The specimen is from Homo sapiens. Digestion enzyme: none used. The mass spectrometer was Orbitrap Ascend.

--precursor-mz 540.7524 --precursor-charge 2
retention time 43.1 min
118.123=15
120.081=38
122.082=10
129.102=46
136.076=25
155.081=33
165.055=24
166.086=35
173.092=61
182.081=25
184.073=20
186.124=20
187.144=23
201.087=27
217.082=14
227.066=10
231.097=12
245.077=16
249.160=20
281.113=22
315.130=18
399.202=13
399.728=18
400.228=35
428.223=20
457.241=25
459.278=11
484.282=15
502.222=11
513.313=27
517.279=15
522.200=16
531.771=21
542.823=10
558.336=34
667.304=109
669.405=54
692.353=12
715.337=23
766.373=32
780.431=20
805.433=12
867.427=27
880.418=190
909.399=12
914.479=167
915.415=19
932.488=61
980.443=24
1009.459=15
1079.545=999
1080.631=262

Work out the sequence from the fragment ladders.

The neutral mass is 1079.490 Da for the 2+ precursor at m/z 540.7524.

y ladder from the C-terminus, baseline water + proton = 19.018:
y1 166.086: +147.068 = F
y2 281.113: +115.027 = D
y? 667.304: +386.191 = an open gap
y? 766.373: +99.069 = V
y? 880.418: +114.045 = N
y? 1009.459: +129.041 = E
The gap from the last y ion to the whole peptide (MH+) is 71.04, which corresponds to A

The b series is read from the N-terminus and starts from a proton (1.007):
b2 201.087: +200.080 = a gap that may be A + E, or C + P (this step gives no order)
b3 315.130: +114.043 = N
b? 915.415: +600.285 = an open gap
MH+ - H2O - last b ion: 147.07 = F

So far the sequence reads AENV<386.191>DF, with masses in place of the unread parts.

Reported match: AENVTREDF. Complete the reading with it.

386.191 = TRE (calculated 386.191)
Peptide mass: 1079.488 Da (calculated).

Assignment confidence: 0.99
Interpreted peaks: {"y1 +F": 166.09, "y2 +D": 281.11, "y5 +TRE": 667.30, "y6 +V": 766.37, "y7 +N": 880.42, "y8 +E": 1009.46, "b2 +AE": 201.09, "b3 +N": 315.13, "b8": 915.42, "a2": 173.09, "internal TRED": 502.22, "imm. F": 120.08}